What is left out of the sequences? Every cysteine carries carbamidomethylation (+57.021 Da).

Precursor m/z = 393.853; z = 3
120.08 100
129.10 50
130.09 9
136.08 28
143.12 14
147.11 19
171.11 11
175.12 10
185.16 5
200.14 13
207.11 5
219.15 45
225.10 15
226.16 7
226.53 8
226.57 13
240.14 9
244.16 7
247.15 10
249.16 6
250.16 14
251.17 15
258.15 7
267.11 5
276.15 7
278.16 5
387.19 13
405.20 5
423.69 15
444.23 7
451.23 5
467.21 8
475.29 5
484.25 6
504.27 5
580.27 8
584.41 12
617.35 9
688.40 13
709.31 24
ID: FVSHEEFER
Match confidence: confident, 99%
PTMs: none
Molecular formula: C53H74N14O17
Calculated monoisotopic mass: 1178.5356 Da
Share of listed intensity explained: 39%
Bonds covered: 6 of 8
Protein match: Guanylate kinase (gmk, H9UER8)
Residues: 66-74
Species: Fervidobacterium pennivorans
Precursor neutral mass: 1178.537 Da
Peptide ends: one end was not made by the enzyme
Peak assignments: y1 (175.12), y3 (451.23), y4 (580.27), y5 (709.31), y6^2+ (423.69), y7^2+ (467.21), b2 (247.15), a2 (219.15), F immonium (120.08)

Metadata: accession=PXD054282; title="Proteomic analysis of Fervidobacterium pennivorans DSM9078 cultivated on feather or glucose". Origin (species): Fervidobacterium pennivorans DSM 9078. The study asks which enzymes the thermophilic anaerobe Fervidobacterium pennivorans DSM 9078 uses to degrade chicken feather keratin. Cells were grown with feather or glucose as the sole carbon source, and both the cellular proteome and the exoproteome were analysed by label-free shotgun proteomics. Sample conditions: strain: DSM 9078; genome: CP003260. The proteins underwent trypsin digestion. Recorded on Orbitrap Exploris 480.